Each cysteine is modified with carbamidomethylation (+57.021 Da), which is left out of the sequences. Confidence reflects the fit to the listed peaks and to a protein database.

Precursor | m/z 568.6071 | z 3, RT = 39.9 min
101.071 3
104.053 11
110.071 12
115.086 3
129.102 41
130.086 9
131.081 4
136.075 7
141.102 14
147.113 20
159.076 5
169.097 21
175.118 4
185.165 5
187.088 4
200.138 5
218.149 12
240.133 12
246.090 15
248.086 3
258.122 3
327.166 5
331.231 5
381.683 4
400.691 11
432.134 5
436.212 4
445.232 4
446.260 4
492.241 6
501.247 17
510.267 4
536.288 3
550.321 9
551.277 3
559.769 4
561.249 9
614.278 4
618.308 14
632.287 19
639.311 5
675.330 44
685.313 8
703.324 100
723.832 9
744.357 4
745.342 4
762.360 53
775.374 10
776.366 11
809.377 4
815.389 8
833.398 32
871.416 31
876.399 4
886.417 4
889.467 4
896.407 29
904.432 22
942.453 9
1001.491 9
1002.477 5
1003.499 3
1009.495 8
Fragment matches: 147.113 (y1); 218.149 (y2); 331.231 (y3); 446.260 (y4); 618.308 (y6); 675.330 (y7); 762.360 (y8); 381.683 (y8^2+); 833.398 (y9); 904.432 (y10); 1001.491 (y11); 501.247 (y11^2+); 561.249 (b5); 632.287 (b6); 703.324 (b7); 400.691 (b8^2+); 871.416 (b9); 436.212 (b9^2+); 942.453 (b10); 129.102 (y1-18); 130.086 (y1-17); 200.138 (y2-18); 744.357 (y8-18); 745.342 (y8-17); 815.389 (y9-18); 886.417 (y10-18); 492.241 (y11-18^2+); 327.166 (b3-18); 614.278 (b6-18); 685.313 (b7-18); 131.081 (internal AS-28); 141.102 (internal AP-28); 159.076 (internal AS); 169.097 (internal AP); 240.133 (internal AAP)
Likeliest peptide: KSETDAAPAASGGDDIAK (99%)
Mods: none
Chemical formula: C69H114N20O30
Share of listed intensity explained: 75%
Bonds covered: 12 of 17
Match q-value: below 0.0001
Measured neutral mass: 1702.799 Da

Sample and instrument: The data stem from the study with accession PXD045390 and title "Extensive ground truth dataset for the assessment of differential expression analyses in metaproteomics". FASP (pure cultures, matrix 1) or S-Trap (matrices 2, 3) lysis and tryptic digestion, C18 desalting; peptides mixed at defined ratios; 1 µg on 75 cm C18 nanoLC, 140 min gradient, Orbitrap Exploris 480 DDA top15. The enzyme used for digestion was trypsin. Which instrument and fragmentation? Orbitrap Exploris 480 and HCD.